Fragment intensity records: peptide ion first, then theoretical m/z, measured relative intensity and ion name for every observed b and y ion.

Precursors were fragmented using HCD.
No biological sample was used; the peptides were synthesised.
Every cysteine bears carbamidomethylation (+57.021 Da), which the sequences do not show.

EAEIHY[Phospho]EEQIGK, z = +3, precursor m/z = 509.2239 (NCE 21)
(147.113,5) <y1>,
(201.087,2) <b2>,
(204.134,27) <y2>,
(223.142,1) <y4²⁺>,
(317.218,22) <y3>,
(445.277,17) <y4>,
(542.229,100) <y8²⁺>,
(574.320,20) <y5>,
(598.771,99) <y9²⁺>,
(663.292,62) <y10²⁺>,
(698.811,14) <y11²⁺>,
(703.362,8) <y6>,
(946.392,2) <y7>

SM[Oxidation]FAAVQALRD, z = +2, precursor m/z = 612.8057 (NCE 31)
(235.075,60) <b2>,
(290.146,16) <y2>,
(382.143,31) <b3>,
(403.230,4) <y3>,
(453.180,11) <b4>,
(474.267,15) <y4>,
(524.217,6) <b5>,
(602.326,32) <y5>,
(701.394,38) <y6>,
(772.431,60) <y7>,
(843.468,58) <y8>,
(990.537,100) <y9>

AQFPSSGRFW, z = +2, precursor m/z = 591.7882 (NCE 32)
(200.103,63) <b2>,
(205.097,2) <y1>,
(347.171,7) <b3>,
(418.706,28) <y7²⁺>,
(492.240,8) <y8²⁺>,
(565.288,3) <y4>,
(652.320,8) <y5>,
(739.352,21) <y6>,
(836.405,100) <y7>,
(983.473,34) <y8>

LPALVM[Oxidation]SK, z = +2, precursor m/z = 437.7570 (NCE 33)
(147.113,11) <y1>,
(211.144,9) <b2>,
(234.145,7) <y2>,
(282.181,13) <b3>,
(381.215,100) <y7²⁺>,
(480.249,21) <y4>,
(593.333,41) <y5>,
(664.370,64) <y6>,
(761.423,23) <y7>

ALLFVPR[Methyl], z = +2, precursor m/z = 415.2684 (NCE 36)
(185.128,47) <b2>,
(189.135,26) <y1>,
(286.187,34) <y2>,
(298.213,3) <b3>,
(385.256,42) <y3>,
(532.324,100) <y4>,
(645.408,61) <y5>,
(758.492,1) <y6>

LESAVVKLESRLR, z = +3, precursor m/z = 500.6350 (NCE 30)
(175.119,6) <y1>,
(243.134,16) <b2>,
(266.172,3) <y4²⁺>,
(288.203,1) <y2>,
(330.166,1) <b3>,
(451.283,3) <y7²⁺>,
(500.817,37) <y8²⁺>,
(550.351,11) <y9²⁺>,
(585.870,11) <y10²⁺>,
(629.385,100) <y11²⁺>,
(693.907,37) <y12²⁺>

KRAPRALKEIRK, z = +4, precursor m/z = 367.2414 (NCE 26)
(147.113,5) <y1>,
(208.653,29) <y3²⁺>,
(273.174,8) <y4²⁺>,
(285.203,3) <b2>,
(303.214,11) <y2>,
(305.201,3) <b5²⁺>,
(307.875,13) <b8³⁺>,
(340.719,8) <b6²⁺>,
(350.889,32) <b9³⁺>,
(388.584,3) <b10³⁺>,
(394.587,3) <y10³⁺>,
(397.261,29) <b7²⁺>,
(416.298,34) <y3>,
(429.282,5) <y7²⁺>,
(440.618,16) <b11³⁺>,
(446.621,100) <y11³⁺>,
(453.293,5) <b4>,
(461.309,61) <b8²⁺>,
(525.830,34) <b9²⁺>,
(545.341,37) <y4>

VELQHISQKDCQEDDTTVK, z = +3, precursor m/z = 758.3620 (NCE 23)
(147.113,19) <y1>,
(229.118,28) <b2>,
(342.202,10) <b3>,
(448.277,33) <y4>,
(470.261,18) <b4>,
(532.298,8) <b9²⁺>,
(563.304,22) <y5>,
(589.812,26) <b10²⁺>,
(607.320,20) <b5>,
(669.827,19) <b11²⁺>,
(678.330,10) <y6>,
(720.404,38) <b6>,
(733.856,27) <b12²⁺>,
(777.341,100) <y13²⁺>,
(798.378,9) <b13²⁺>,
(833.883,39) <y14²⁺>,
(855.891,22) <b14²⁺>,
(902.413,78) <y15²⁺>,
(913.405,44) <b15²⁺>,
(935.495,7) <b8>,
(966.442,11) <y16²⁺>,
(1014.452,8) <b17²⁺>,
(1022.984,47) <y17²⁺>,
(1063.987,10) <b18²⁺>,
(1210.489,8) <y10>

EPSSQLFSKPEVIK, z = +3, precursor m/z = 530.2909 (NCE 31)
(147.113,51) <y1>,
(227.103,11) <b2>,
(260.197,28) <y2>,
(293.184,13) <y5²⁺>,
(357.231,11) <y6²⁺>,
(359.265,13) <y3>,
(400.747,23) <y7²⁺>,
(474.282,72) <y8²⁺>,
(488.308,2) <y4>,
(530.824,74) <y9²⁺>,
(585.361,85) <y5>,
(594.853,28) <y10²⁺>,
(638.369,51) <y11²⁺>,
(681.885,100) <y12²⁺>,
(713.456,13) <y6>,
(730.411,2) <y13²⁺>,
(800.488,40) <y7>,
(947.556,34) <y8>,
(1060.640,13) <y9>

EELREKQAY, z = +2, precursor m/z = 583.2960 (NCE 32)
(182.081,47) <y1>,
(253.118,35) <y2>,
(259.092,18) <b2>,
(381.177,4) <y3>,
(454.253,17) <y7²⁺>,
(457.241,51) <b7²⁺>,
(492.759,63) <b8²⁺>,
(518.775,8) <y8²⁺>,
(528.278,10) <b4>,
(638.314,3) <y5>,
(657.320,22) <b5>,
(785.415,100) <b6>,
(794.416,12) <y6>,
(907.500,23) <y7>,
(913.474,49) <b7>,
(984.511,15) <b8>,
(1036.542,4) <y8>

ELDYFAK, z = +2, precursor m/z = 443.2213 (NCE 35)
(147.113,60) <y1>,
(218.150,100) <y2>,
(243.134,1) <b2>,
(365.218,82) <y3>,
(528.282,35) <y4>,
(643.309,66) <y5>,
(756.393,2) <y6>

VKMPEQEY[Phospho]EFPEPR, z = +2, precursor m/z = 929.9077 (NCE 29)
(175.119,5) <y1>,
(228.171,51) <b2>,
(272.172,80) <y2>,
(359.211,55) <b3>,
(401.214,2) <y3>,
(498.267,42) <y4>,
(585.307,4) <b5>,
(637.758,5) <y9²⁺>,
(645.336,23) <y5>,
(750.806,100) <y11²⁺>,
(774.378,9) <y6>,
(816.326,62) <y12²⁺>,
(880.373,15) <y13²⁺>,
(1017.408,17) <y7>,
(1146.450,14) <y8>,
(1214.480,5) <b9>,
(1274.509,5) <y9>,
(1361.548,6) <b10>,
(1403.552,5) <y10>,
(1500.604,59) <y11>,
(1587.644,6) <b12>,
(1631.645,8) <y12>

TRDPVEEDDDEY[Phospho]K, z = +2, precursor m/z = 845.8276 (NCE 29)
(147.113,27) <y1>,
(258.156,17) <b2>,
(373.183,85) <b3>,
(390.142,100) <y2>,
(519.185,34) <y3>,
(569.304,40) <b5>,
(586.739,8) <b10²⁺>,
(634.212,34) <y4>,
(698.347,36) <b6>,
(749.239,33) <y5>,
(827.389,30) <b7>,
(864.266,13) <y6>,
(942.416,51) <b8>,
(993.308,18) <y7>,
(1057.443,43) <b9>,
(1122.351,17) <y8>,
(1172.470,62) <b10>,
(1301.513,59) <b11>,
(1318.472,42) <y10>,
(1544.542,12) <b12>